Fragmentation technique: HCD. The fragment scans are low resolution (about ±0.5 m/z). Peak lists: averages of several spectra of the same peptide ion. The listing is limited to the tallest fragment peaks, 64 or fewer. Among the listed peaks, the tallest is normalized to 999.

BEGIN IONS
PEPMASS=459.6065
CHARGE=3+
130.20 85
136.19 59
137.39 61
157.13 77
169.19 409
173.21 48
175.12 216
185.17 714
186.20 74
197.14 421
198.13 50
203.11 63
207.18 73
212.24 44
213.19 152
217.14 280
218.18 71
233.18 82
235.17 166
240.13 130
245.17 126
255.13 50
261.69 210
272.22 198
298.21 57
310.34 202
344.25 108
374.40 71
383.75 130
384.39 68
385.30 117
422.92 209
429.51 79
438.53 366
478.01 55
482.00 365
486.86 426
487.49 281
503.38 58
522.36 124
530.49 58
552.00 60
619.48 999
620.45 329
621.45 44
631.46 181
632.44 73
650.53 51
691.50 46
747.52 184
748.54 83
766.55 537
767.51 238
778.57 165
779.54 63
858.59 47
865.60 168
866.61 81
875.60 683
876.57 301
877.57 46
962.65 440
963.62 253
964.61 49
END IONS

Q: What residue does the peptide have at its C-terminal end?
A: R = arginine.

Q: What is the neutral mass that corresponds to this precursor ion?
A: With 1.00728 as the proton mass, (m/z − 1.00728) × 3 = 1375.798 Da.

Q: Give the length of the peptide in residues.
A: 12 residues in total.

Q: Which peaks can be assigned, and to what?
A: 175.12 = y1 +R | 272.22 = y2 +P | 385.30 = y3 +I | 522.36 = y4 +H | 261.69 = y4²⁺ | 619.48 = y5 +P | 310.34 = y5²⁺ | 766.55 = y6 +F | 383.75 = y6²⁺ | 865.60 = y7 +V | 962.65 = y8 +P | 482.00 = y8²⁺ | 213.19 = b2 +VI | 185.17 = a2 | 620.45 = y5 isotope | 767.51 = y6 isotope | 866.61 = y7 isotope | 963.62 = y8 isotope

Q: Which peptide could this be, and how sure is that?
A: VITTPVFPHIPR, confident, 99%

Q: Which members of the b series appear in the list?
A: b2.

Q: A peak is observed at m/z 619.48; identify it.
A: What appears at m/z 619.48 is y5, namely the last 5 residues (PHIPR), charge 1+.